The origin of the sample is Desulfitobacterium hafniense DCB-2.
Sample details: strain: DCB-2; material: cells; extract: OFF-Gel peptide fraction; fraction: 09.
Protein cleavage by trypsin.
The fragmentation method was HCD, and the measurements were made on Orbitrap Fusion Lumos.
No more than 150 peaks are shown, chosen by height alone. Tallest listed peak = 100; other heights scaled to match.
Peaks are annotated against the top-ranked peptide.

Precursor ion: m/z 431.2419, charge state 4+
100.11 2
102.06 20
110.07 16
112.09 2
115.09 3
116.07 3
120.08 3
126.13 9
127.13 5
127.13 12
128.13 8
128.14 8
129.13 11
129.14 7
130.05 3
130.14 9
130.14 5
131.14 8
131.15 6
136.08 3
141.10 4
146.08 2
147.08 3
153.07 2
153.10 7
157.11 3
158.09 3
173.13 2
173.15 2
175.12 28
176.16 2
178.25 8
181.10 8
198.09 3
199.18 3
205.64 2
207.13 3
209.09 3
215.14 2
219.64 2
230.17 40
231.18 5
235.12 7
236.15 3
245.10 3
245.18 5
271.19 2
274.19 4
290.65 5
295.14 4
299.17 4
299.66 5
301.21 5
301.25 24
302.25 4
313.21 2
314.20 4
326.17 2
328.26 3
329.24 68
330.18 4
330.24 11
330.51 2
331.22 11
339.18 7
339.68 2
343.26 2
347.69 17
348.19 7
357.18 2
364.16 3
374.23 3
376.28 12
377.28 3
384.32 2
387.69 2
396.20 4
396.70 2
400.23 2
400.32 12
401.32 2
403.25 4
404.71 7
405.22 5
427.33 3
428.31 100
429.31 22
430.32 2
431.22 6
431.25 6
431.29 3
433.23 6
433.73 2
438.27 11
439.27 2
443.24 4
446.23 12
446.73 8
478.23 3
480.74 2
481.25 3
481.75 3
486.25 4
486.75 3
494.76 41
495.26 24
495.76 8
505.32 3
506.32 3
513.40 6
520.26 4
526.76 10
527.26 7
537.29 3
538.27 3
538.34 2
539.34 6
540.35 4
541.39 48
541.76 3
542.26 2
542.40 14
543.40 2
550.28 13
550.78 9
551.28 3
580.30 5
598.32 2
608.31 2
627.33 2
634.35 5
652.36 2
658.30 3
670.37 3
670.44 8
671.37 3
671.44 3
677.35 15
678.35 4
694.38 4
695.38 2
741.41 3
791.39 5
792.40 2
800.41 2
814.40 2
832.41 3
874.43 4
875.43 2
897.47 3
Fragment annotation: [(175.12, "y1 +R"), (331.22, "y2 +R"), (299.17, "y4++ +HE"), (694.38, "y5 +P"), (347.69, "y5++"), (404.71, "y6++ +N"), (478.23, "y7++ +M(ox)"), (526.76, "y8++ +P"), (329.24, "b1 +(tmt)-V"), (428.31, "b2 +V"), (541.39, "b3 +L"), (670.44, "b4 +E"), (157.11, "y1-H2O"), (158.09, "y1-NH3"), (313.21, "y2-H2O"), (314.20, "y2-NH3"), (443.24, "y3-NH3"), (580.30, "y4-NH3"), (290.65, "y4-NH3++"), (677.35, "y5-NH3"), (339.18, "y5-NH3++"), (791.39, "y6-NH3"), (396.20, "y6-NH3++"), (446.23, "y7-CH4SO++"), (494.76, "y8-CH4SO++"), (301.25, "a1"), (400.32, "a2"), (513.40, "a3"), (207.13, "int(PH-CO)"), (235.12, "int(PH)"), (245.10, "int(PM(ox))"), (364.16, "int(PHE)"), (520.26, "int(PHER)"), (102.06, "imm(E)"), (110.07, "imm(H)"), (112.09, "imm(R-NH3)"), (230.17, "intact tag"), (126.13, "reporter ion"), (127.13, "reporter ion"), (127.13, "reporter ion"), (128.13, "reporter ion"), (128.14, "reporter ion"), (129.13, "reporter ion"), (129.14, "reporter ion"), (130.14, "reporter ion"), (130.14, "reporter ion"), (131.14, "reporter ion"), (131.15, "reporter ion"), (231.18, "intact tag 13C"), (302.25, "a1 13C"), (330.24, "b1 13C"), (339.68, "y5-NH3++ 13C"), (348.19, "y5++ 13C"), (396.70, "y6-NH3++ 13C"), (401.32, "a2 13C"), (405.22, "y6++ 13C"), (429.31, "b2 13C"), (430.32, "b2 13C2"), (446.73, "y7-CH4SO++ 13C"), (495.26, "y8-CH4SO++ 13C"), (495.76, "y8-CH4SO++ 13C2"), (527.26, "y8++ 13C"), (542.40, "b3 13C"), (543.40, "b3 13C2"), (671.44, "b4 13C"), (678.35, "y5-NH3 13C"), (695.38, "y5 13C"), (792.40, "y6-NH3 13C")]
Candidate: (tmt)-VVLEPM(ox)NPHERR
How sure: 99%
Modifications: a TMT 6/10/11-plex tag on the N-terminus and oxidation on M6; Chemical formula: C71[13C]4H125N22[15N]O21S; Calculated mass: 1720.9246 Da; Precursor error: +8.1 ppm; Intensity explained: 73%; Bonds covered: 10 of 11; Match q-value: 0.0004; Protein: RNA-binding protein KhpB (khpB, B8G0L4)